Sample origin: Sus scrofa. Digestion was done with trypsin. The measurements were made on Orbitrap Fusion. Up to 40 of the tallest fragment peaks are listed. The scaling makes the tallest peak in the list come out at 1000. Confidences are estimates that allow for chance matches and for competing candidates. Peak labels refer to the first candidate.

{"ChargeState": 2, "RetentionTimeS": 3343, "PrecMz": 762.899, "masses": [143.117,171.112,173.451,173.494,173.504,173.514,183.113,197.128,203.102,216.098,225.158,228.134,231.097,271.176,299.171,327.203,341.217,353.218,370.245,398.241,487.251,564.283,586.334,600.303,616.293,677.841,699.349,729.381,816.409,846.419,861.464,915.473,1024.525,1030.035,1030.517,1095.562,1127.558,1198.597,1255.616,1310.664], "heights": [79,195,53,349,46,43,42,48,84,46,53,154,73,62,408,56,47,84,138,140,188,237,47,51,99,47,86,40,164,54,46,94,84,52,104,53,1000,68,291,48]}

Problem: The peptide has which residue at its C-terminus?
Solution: Lysine (K).

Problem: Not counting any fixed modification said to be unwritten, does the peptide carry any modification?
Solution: No reportable modification.

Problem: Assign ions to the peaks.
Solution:
* 487.251 = y5
* 616.293 = y6 +E
* 729.381 = y7 +I
* 816.409 = y8 +S
* 915.473 = y9 +V
* 1127.558 = y11 +PD
* 564.283 = y11^2+
* 1198.597 = y12 +A
* 1255.616 = y13 +G
* 677.841 = y14^2+ +V
* 171.112 = b2 +VA
* 327.203 = b4 +VG
* 398.241 = b5 +A
* 1095.562 = b12
* 143.117 = a2
* 370.245 = a5
* 228.134 = internal AVG
* 299.171 = internal AVGA

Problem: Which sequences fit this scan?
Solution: VAVGAPDVSIEGPEGK
Certainty: 99%
Other possibilities: nothing close

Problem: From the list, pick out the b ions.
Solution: b2, b4, b5 and b12.

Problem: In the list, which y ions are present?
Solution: y5, y6, y7, y8, y9, y11, y12, y13 and y14.

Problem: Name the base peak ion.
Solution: You are looking at y11 at m/z 1127.558, which corresponds to the last 11 residues (PDVSIEGPEGK), charge 1+.